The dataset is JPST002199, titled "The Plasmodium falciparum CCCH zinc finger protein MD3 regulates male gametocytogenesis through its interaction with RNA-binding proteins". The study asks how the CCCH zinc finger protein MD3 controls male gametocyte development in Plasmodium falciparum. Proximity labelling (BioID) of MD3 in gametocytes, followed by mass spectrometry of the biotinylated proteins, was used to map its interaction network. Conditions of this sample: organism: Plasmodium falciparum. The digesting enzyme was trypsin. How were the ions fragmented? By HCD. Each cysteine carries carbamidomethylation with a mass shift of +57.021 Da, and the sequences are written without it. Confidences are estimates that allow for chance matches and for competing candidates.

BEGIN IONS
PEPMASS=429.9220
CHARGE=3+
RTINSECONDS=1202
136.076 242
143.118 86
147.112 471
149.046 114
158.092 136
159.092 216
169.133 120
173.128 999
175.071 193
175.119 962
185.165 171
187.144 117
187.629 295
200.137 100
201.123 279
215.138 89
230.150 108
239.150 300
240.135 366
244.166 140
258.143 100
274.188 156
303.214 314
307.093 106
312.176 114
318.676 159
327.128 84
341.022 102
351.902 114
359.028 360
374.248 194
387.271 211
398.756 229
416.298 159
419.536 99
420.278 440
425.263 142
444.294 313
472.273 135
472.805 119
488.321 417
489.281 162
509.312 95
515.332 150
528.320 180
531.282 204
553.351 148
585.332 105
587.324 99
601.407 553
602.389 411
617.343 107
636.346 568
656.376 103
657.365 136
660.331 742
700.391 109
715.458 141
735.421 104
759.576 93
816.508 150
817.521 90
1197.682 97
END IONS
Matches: {"TNQKTLWIKR": "99%"}
Bond coverage: 6 of 9; Order not fixed by the main ion series: T1-Q3, L6-W7
Interpreted peaks: 158.092 -> y1-NH3+, 159.092 -> immonium W, 175.119 -> y1+, 200.137 -> y3-NH3++, 303.214 -> y2+, 327.128 -> b3-NH3+, 416.298 -> y3+, 472.805 -> y7++, 528.320 -> y8-NH3++, 715.458 -> y5+, 816.508 -> y6+